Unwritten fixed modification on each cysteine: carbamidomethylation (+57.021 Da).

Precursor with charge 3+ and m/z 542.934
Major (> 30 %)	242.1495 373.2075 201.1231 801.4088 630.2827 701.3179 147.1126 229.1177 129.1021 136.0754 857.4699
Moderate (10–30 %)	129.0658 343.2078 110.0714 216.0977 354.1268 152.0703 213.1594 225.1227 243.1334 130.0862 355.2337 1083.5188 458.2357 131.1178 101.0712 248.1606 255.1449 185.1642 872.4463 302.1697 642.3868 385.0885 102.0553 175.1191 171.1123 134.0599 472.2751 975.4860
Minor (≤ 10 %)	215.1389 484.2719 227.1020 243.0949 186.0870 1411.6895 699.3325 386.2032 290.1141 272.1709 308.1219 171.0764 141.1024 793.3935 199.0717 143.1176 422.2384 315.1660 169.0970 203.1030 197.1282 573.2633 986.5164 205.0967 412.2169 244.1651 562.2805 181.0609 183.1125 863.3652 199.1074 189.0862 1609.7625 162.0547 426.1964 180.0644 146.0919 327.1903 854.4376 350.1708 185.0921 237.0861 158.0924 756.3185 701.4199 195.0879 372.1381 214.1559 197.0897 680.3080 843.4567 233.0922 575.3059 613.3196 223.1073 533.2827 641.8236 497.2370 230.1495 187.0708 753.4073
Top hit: TNEGHIYLHNAETK, 0.99
Modifications: none
Elemental formula: C70H107N21O24
Theoretical neutral mass: 1625.7798 Da
Matched intensity: 19%
Cleavages seen: 8 of 13
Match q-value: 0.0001
Species: Danio rerio
Fragment matches: 147.1126 y1, 129.1021 y1-H2O, 136.0754 Imm-Y, 110.0714 Imm-H, 216.0977 b2, 130.0862 y1-NH3, 248.1606 y2, 102.0553 Imm-E, 975.4860 y8, 1411.6895 y12, 699.3325 y6, 199.0717 b2-NH3, 562.2805 y5, 350.1708 y6 2+, 613.3196 y10 2+, 641.8236 y11 2+, 230.1495 y2-H2O

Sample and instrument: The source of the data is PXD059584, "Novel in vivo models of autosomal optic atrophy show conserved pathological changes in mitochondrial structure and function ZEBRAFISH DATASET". The sample is from Danio rerio. Experimental condition: material: larval heads. Protease used: trypsin. Instrument for these spectra: Q Exactive. Fragment peaks have been charge-reduced to 1+ wherever their charge could be determined.